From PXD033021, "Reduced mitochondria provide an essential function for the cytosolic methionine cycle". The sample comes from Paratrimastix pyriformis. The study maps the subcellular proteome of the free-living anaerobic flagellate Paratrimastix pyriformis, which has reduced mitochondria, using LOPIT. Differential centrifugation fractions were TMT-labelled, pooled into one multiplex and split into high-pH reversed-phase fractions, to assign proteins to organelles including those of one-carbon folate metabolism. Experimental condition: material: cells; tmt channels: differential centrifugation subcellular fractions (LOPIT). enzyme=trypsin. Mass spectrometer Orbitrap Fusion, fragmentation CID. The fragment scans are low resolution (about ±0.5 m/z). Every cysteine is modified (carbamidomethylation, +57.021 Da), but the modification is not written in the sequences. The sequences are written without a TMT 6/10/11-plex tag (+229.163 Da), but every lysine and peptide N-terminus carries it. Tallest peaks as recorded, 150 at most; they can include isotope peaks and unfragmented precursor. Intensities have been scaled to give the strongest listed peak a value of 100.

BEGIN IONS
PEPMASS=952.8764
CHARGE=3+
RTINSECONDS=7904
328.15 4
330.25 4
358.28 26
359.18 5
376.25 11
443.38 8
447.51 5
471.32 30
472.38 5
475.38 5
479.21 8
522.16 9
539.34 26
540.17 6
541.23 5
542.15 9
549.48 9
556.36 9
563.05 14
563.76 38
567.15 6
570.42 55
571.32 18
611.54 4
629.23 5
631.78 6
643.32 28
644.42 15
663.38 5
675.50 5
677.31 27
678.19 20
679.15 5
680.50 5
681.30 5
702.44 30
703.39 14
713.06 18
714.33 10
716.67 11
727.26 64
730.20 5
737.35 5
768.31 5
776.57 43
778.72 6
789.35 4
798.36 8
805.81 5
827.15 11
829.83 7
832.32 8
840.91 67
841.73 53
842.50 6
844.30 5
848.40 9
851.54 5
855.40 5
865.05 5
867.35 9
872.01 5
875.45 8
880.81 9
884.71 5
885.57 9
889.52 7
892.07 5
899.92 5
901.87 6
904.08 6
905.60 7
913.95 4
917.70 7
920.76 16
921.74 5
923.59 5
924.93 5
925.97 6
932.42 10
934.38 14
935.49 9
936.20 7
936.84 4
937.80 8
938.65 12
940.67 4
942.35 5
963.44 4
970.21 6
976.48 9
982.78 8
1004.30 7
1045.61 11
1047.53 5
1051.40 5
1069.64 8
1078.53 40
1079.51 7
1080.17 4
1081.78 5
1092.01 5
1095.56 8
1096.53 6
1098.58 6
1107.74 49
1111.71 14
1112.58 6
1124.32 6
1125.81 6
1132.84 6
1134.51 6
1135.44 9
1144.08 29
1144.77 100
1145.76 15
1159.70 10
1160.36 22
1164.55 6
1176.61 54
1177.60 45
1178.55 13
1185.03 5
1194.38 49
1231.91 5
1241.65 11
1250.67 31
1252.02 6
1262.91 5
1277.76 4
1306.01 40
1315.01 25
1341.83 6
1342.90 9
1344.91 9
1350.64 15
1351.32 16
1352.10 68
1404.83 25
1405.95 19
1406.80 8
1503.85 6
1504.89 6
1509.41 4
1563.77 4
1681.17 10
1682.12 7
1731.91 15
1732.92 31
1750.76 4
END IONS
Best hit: QIVPTKPMVVEPFTEYPPLGR 0.99
Modifications: only the fixed ones | Elemental formula: C128[13C]8H216N28[15N]2O34S | Error: +1.7 ppm | Intensity explained: 40% | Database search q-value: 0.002 | Precursor neutral mass: 2855.607 Da | Order not shown by the fragments: P4-K6, P7-M8, P12-F13, T14-E15, P17-G20
Explained peaks: {"840.91": "b11++", "727.26": "b9++", "570.42": "b3+", "1176.61": "y10+", "1107.74": "b6-H2O+", "1177.60": "y10+ M+1", "776.57": "b10++", "1078.53": "b15++", "563.76": "b6++", "1250.67": "y20++", "471.32": "b2+", "702.44": "y6+", "1144.08": "y18++", "358.28": "b1+", "539.34": "y5+", "1404.83": "y12+", "1405.95": "y12+ M+1", "571.32": "b3+ M+1", "1731.91": "y15+", "703.39": "y6+ M+1", "1159.70": "b16++", "1681.17": "b11+", "932.42": "y8+", "880.81": "b12-H2O++", "443.38": "a2+", "1682.12": "b11+ M+1", "1503.85": "y13+", "1341.83": "b20++", "540.17": "y5+ M+1", "1125.81": "b6+", "1504.89": "y13+ M+1", "359.18": "b1+ M+1", "472.38": "b2+ M+1", "330.25": "a1+"}